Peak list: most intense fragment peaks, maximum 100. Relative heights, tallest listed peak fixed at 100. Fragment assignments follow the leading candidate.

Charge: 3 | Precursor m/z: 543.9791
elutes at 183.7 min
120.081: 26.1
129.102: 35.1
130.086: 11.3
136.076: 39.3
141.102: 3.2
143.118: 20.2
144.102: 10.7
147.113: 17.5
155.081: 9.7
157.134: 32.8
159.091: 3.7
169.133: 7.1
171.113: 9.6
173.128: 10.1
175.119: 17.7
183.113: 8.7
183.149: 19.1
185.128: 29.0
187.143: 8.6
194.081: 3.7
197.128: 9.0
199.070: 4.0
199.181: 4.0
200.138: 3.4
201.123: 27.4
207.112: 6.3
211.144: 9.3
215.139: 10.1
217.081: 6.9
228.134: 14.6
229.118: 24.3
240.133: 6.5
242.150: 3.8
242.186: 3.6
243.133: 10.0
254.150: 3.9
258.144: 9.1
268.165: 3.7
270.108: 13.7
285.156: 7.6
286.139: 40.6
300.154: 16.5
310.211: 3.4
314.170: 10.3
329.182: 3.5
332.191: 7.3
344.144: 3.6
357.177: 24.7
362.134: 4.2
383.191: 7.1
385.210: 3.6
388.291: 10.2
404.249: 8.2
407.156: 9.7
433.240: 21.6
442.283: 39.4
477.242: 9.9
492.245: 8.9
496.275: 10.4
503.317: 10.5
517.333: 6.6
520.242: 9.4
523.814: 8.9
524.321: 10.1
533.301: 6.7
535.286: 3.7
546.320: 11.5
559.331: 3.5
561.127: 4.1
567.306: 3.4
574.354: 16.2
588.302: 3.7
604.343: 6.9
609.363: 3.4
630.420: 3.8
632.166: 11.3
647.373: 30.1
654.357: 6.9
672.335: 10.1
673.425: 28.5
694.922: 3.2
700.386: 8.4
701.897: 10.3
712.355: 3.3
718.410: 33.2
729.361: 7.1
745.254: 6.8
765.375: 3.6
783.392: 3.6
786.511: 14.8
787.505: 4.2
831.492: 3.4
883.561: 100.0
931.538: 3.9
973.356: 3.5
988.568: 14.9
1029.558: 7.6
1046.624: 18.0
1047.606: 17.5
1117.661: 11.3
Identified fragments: y(1) +K = 147.113, y(3) +LK = 388.291, y(4) +D = 503.317, y(5) +A = 574.354, y(6) +V = 673.425, y(7) +L = 786.511, y(8) +P = 883.561, y(8)^2 = 442.283, y(9) +Y = 1046.624, y(9)^2 = 523.814, y(10) +A = 1117.661, y(10)^2 = 559.331, y(13)^2 +GDI = 701.897, b(3) +GGI = 228.134, b(4) +G = 285.156, y(1)-H2O = 129.102, y(1)-NH3 = 130.086, b(8)-H2O = 729.361, a(3) = 200.138, internal IGD = 286.139, internal DIA = 300.154, internal PLV = 310.211, internal GDIA = 357.177, internal PLVAD = 496.275, internal PLVADL = 609.363, imm(Y) = 136.076, y(9)^2 iso1 = 524.321, y(7) iso1 = 787.505
Proposed peptide: GGIGDIAYPLVADLKK (50%); or GGLGDLAYPLVADLKK (50%)

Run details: Proteolysis was carried out with trypsin. Acquisition details: instrument Q Exactive, fragmentation HCD.